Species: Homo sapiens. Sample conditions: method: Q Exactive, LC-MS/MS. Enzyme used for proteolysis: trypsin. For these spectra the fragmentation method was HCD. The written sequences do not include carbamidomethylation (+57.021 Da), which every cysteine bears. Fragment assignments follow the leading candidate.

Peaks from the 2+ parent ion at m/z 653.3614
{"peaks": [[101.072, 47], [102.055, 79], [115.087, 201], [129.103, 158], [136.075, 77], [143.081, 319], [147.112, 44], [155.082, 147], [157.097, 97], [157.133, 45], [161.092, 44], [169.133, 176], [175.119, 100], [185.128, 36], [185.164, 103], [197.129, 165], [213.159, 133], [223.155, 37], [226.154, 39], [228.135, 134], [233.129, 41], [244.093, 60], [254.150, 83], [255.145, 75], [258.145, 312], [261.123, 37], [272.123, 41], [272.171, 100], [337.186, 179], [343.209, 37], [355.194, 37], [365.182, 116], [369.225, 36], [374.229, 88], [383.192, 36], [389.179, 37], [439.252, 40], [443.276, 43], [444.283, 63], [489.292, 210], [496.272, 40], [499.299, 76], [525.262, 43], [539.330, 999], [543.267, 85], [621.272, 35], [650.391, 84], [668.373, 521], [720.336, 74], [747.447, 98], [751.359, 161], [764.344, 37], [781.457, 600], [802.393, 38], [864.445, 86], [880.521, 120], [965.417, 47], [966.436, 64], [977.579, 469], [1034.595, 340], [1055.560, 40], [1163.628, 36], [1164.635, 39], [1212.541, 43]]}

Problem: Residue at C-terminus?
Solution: Arginine, R.

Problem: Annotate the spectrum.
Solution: y1 = 175.119; y2 = 272.171; y3 = 343.209; y5 = 539.330; y6 = 668.373; y7 = 781.457; y8 = 880.521; y9 = 977.579; y9^2 = 489.292; y10 = 1034.595; y11 = 1163.628; b2 = 143.081; b3 = 272.123; b6 = 525.262; b9 = 864.445; y2-17 = 255.145; a2 = 115.087; internal GP = 155.082; internal PV-28 = 169.133; internal VL-28 = 185.164; internal PV = 197.129; internal VL = 213.159; internal GPV = 254.150; internal EGPV = 383.192; internal PVLE = 439.252; immonium E = 102.055; y11 M+1 = 1164.635

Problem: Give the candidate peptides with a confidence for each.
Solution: AAEGPVLEPVAPR
Chance of being right: 99%